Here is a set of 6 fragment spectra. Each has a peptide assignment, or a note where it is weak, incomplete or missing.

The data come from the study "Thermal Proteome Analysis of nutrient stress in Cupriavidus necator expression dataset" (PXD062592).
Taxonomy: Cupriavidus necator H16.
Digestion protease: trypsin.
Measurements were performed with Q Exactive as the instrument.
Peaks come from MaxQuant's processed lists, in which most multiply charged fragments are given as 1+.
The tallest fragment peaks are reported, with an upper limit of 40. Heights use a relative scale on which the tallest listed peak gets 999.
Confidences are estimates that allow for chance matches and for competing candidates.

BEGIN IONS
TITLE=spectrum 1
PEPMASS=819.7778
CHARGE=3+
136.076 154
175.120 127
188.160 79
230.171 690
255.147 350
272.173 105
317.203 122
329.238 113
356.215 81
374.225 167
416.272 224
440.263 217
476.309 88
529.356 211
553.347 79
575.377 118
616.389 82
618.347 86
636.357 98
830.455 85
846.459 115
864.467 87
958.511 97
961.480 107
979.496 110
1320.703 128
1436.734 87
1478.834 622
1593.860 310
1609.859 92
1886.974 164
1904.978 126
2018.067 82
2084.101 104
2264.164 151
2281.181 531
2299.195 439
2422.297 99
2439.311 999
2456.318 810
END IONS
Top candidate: unknown

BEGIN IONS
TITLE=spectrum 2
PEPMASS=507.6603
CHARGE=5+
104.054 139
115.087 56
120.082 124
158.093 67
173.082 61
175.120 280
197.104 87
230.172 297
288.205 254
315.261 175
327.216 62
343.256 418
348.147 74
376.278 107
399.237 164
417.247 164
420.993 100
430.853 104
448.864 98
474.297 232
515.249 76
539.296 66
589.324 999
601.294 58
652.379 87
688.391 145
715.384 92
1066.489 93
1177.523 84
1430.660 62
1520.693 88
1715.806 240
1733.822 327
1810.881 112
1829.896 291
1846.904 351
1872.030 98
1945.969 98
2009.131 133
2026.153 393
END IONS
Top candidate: (tmt)-IMDVLGRPIDEAGPIASDELR with a calcium ion in place of two protons (+37.947 Da) (unlocalised) (40%); other (60%)
Identified fragments: 104.054 = imm M | 158.093 = y1-NH3 | 175.120 = y1 | 230.172 = whole tag | 288.205 = y2 | 315.261 = a1 | 327.216 = int LGR | 343.256 = b1 | 399.237 = y3-H2O | 417.247 = y3 | 474.297 = b2 | 515.249 = y4-NH3 | 589.324 = b3 | 601.294 = y5-H2O | 688.391 = b4 | 1177.523 = y11-H2O | 1520.693 = y14 | 1715.806 = y16-H2O | 1733.822 = y16 | 1829.896 = y17-NH3 | 1846.904 = y17 | 1945.969 = y18

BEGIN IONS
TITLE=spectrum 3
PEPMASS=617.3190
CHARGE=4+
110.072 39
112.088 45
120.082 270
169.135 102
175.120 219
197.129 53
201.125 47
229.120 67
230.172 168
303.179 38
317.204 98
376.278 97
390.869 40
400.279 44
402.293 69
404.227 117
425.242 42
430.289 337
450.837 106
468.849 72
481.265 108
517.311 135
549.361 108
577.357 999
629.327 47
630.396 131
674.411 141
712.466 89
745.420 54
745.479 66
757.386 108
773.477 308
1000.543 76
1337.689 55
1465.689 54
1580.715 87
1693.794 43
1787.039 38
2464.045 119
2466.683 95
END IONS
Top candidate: (tmt)-SLFPVIDAAGDEPSADLLTQR plus a sodium ion in place of a proton (+21.982 Da), site not determined (45%); (tmt)-SIFPVIDAAGDEPSADLLTQR + a sodium ion in place of a proton (+21.982 Da) (site open) (45%)
Leucine and isoleucine cannot be told apart here.
Identified fragments (best match): 112.088 = imm R-NH3 | 120.082 = imm F | 169.135 = int PV-CO | 175.120 = y1 | 197.129 = int PV | 201.125 = int ID-CO | 229.120 = int ID | 230.172 = whole tag | 303.179 = y2 | 317.204 = b1 | 402.293 = a2 | 404.227 = y3 | 425.242 = int PVID | 430.289 = b2 | 517.311 = y4 | 549.361 = a3 | 577.357 = b3 | 630.396 = y5 | 674.411 = b4 | 745.420 = y6 | 745.479 = a5 | 773.477 = b5 | 1000.543 = y9 | 1337.689 = b11 | 1465.689 = y14 | 1580.715 = y15 | 1693.794 = y16

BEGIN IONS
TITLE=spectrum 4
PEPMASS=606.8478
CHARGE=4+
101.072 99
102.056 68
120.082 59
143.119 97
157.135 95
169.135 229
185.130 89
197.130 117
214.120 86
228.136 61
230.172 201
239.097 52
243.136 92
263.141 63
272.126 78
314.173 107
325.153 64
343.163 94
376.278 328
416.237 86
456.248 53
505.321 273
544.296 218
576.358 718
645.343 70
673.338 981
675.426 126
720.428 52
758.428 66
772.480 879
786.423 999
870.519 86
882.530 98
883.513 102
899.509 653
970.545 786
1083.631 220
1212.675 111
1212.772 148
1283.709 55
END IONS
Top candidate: (tmt)-DAQELLAIQ(deam)AAAVQPVAEK(tmt) (98%)
Monoisotopic mass: 2423.3677 Da
Protein: Phasin (phaP1, Q0KBV4)
Identified fragments: 101.072 = imm Q | 102.056 = imm E | 157.135 = int LA-CO | 169.135 = int PV-CO | 185.130 = int LA | 197.130 = int PV | 214.120 = int AAA | 228.136 = int VQ | 230.172 = whole tag | 243.136 = int EL | 272.126 = int Q(deam)AA | 314.173 = int AIQ(deam) | 343.163 = int Q(deam)AAA | 376.278 = y1 | 416.237 = b2 | 505.321 = y2 | 544.296 = b3 | 576.358 = y3 | 645.343 = a4 | 673.338 = b4 | 675.426 = y4 | 758.428 = a5 | 772.480 = y5 | 786.423 = b5 | 882.530 = y6-H2O | 883.513 = y6-NH3 | 899.509 = b6 | 970.545 = b7 | 1083.631 = b8 | 1212.675 = b9 | 1283.709 = b10

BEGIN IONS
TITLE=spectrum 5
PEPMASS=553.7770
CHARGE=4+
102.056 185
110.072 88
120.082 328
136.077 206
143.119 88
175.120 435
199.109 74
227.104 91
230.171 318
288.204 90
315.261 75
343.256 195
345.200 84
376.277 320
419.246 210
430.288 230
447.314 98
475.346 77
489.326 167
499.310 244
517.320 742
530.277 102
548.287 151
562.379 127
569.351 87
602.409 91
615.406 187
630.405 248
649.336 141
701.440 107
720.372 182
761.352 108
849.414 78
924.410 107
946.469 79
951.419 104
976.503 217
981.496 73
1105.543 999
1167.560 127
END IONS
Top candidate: (tmt)-LSSIAEEEGVPEATEMIR + a sodium ion in place of a proton (+21.982 Da) (site open) (90%)
Protein: DNA starvation/stationary phase protection protein (H16_A3108, Q0K738)
Identified fragments: 102.056 = imm E | 175.120 = y1 | 199.109 = int PE-CO | 227.104 = int PE | 230.171 = whole tag | 288.204 = y2 | 315.261 = a1 | 343.256 = b1 | 419.246 = y3 | 430.288 = b2 | 489.326 = a3 | 499.310 = b3-H2O | 517.320 = b3 | 530.277 = y4-H2O | 548.287 = y4 | 602.409 = a4 | 630.405 = b4 | 649.336 = y5 | 701.440 = b5 | 720.372 = y6 | 849.414 = y7 | 946.469 = y8

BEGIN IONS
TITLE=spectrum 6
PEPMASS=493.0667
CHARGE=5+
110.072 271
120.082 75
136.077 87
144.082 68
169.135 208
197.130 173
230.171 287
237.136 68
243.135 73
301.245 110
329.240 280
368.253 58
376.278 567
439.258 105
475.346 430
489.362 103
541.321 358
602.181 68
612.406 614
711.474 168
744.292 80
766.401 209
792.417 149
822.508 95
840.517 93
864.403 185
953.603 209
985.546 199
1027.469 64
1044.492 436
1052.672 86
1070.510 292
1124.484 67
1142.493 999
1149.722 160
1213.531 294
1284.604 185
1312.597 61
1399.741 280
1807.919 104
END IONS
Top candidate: (tmt)-VPDIGDYDAVPVIEVHVK(tmt) with a calcium ion in place of two protons (+37.947 Da) (unlocalised) (90%)
Identified fragments: 110.072 = imm H | 136.077 = imm Y | 169.135 = int VP-CO | 197.130 = int VP | 230.171 = whole tag | 237.136 = int VH | 243.135 = int IE | 301.245 = a1 | 329.240 = b1 | 376.278 = y1 | 439.258 = int PVIE | 475.346 = y2 | 541.321 = b3 | 612.406 = y3 | 711.474 = y4 | 822.508 = y5-H2O | 840.517 = y5 | 864.403 = b6 | 953.603 = y6 | 1027.469 = b7 | 1052.672 = y7 | 1124.484 = b8-H2O | 1142.493 = b8 | 1149.722 = y8 | 1213.531 = b9 | 1284.604 = a10 | 1312.597 = b10 | 1807.919 = y14